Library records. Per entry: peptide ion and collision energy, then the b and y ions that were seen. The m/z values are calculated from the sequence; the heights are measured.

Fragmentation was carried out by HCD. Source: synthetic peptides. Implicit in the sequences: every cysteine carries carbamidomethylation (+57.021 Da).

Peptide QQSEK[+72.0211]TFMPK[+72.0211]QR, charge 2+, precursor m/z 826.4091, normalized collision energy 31
175.119 69 = y1
257.124 22 = b2
303.178 10 = y2
344.156 5 = b3
473.199 6 = b4
503.294 3 = y3
600.346 100 = y4
673.315 7 = b5
675.324 1 = b10++
731.387 31 = y5
739.353 1 = b11++
762.380 2 = y11++
774.363 1 = b6
878.455 27 = y6
921.431 3 = b7
979.503 58 = y7
1052.472 1 = b8
1179.619 22 = y8
1308.662 10 = y9
1395.694 37 = y10

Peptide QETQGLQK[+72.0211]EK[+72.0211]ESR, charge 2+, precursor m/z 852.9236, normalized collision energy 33
175.119 19 = y1
258.108 23 = b2
262.151 25 = y2
359.156 15 = b3
391.194 20 = y3
524.767 2 = y7++
544.236 2 = b5
591.310 30 = y4
657.320 2 = b6
720.352 37 = y5
920.468 61 = y6
1048.527 67 = y7
1161.611 24 = y8
1218.632 100 = y9
1346.691 20 = y10
1447.739 40 = y11
1576.781 2 = y12

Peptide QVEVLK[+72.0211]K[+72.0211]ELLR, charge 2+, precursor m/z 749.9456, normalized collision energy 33
175.119 14 = y1
228.134 14 = b2
288.203 24 = y2
357.177 50 = b3
456.245 25 = b4
530.330 100 = y4
569.329 28 = b5

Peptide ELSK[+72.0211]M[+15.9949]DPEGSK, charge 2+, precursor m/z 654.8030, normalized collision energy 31
147.113 100 = y1
234.145 41 = y2
243.134 28 = b2
291.166 20 = y3
330.166 27 = b3
339.162 9 = b5++
390.166 11 = y7++
420.209 34 = y4
490.224 39 = y8++
509.724 5 = b8++
517.262 63 = y5
530.282 3 = b4
533.740 27 = y9++
581.750 26 = b10++
590.282 61 = y10++
632.289 37 = y6
779.324 24 = y7
979.440 19 = y8
1066.472 27 = y9
1162.493 10 = b10